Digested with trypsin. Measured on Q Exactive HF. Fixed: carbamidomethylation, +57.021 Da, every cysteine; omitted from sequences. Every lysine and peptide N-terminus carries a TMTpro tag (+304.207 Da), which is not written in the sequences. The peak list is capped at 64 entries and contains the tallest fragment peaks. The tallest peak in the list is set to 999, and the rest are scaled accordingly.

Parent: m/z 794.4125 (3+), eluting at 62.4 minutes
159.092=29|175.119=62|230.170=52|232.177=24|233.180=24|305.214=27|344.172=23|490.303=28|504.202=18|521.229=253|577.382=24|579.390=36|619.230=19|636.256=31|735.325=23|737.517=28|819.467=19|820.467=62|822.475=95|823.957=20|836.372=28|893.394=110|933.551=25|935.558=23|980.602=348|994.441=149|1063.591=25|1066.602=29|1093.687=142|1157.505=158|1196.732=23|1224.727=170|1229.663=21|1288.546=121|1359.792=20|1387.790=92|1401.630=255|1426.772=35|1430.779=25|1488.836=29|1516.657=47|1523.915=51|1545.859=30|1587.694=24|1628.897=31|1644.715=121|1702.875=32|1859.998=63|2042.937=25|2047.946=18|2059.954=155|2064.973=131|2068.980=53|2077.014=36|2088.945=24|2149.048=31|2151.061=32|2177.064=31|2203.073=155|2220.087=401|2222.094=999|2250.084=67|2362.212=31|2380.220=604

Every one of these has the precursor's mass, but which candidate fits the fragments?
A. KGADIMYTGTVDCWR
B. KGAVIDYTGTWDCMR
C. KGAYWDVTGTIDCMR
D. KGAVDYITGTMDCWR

Answer: A
Ion types: b and y; matched: 21 for A, 5 for B, 5 for C and 7 for D.

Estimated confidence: 0.99
Fragment matches: W immonium 159.092, y(1) 175.119, intact tag 305.214, y(2)-NH3 344.172, y(3)-NH3 504.202, y(3) 521.229, y(4)-NH3 619.230, y(4) 636.256, y(5) 735.325, b(1) 737.517, b(10) 2+ 823.957, y(6) 836.372, y(7) 893.394, b(4) 980.602, y(8) 994.441, b(5) 1093.687, y(9) 1157.505, a(6) 1196.732, b(6) 1224.727, y(10) 1288.546, a(7) 1359.792, b(7) 1387.790, y(11) 1401.630, b(8) 1488.836, y(12) 1516.657, b(9) 1545.859, y(13) 1587.694, b(10)-H2O 1628.897, y(14) 1644.715